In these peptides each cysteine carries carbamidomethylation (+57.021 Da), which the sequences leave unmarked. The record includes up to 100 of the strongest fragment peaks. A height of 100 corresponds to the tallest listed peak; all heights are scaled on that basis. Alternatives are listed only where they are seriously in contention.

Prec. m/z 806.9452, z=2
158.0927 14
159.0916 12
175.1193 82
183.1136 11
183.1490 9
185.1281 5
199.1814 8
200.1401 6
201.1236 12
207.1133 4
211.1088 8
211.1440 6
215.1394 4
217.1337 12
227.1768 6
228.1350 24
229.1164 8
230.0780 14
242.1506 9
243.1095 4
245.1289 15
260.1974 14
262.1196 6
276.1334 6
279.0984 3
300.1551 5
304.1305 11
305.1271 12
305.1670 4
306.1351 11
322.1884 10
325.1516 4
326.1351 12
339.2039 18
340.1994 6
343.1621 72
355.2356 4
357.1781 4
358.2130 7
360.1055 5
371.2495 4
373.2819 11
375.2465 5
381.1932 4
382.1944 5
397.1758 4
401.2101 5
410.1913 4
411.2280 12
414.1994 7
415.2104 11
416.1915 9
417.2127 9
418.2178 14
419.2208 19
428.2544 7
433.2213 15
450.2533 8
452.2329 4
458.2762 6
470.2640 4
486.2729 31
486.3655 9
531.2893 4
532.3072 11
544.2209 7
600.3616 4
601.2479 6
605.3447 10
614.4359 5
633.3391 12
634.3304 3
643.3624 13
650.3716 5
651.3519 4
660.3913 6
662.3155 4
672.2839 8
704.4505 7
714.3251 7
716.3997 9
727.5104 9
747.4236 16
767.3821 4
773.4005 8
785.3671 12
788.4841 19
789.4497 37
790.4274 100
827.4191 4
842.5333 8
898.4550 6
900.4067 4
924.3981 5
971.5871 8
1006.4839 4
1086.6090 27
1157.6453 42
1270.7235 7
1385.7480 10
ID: LNDLADEDLQIILK
Chance of being right: 99%
Mods: none; Formula: C71H121N17O25; Calculated mass: 1611.8720 Da; Cleavages seen: 10 of 13; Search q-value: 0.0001; Taxon: Bombyx mori; Order not shown by the fragments: L1-N2, L9-Q10, L13-K14
Explained peaks:
mz,ion
260.1974,y2
373.2819,y3
486.3655,y4
727.5104,y6
842.5333,y7
971.5871,y8
1086.6090,y9
1157.6453,y10
1270.7235,y11
1385.7480,y12
228.1350,b2
343.1621,b3
211.1088,b2-17
325.1516,b3-18
326.1351,b3-17
200.1401,a2
300.1551,int DLA
355.2356,int LQI
357.1781,int DLQ
360.1055,int DED
414.1994,int NDLA
470.2640,int DLQI

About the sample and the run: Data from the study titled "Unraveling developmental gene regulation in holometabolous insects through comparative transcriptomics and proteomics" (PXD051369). Sample source (organism): Bombyx mori. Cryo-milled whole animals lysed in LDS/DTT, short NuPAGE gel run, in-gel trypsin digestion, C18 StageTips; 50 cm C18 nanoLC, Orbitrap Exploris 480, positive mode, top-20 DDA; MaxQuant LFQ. Experimental condition: material: whole animal; time: egg, freshly laid (white); stage: egg. Peptides were generated by digestion with trypsin. Acquisition details: instrument Orbitrap Exploris 480, fragmentation HCD.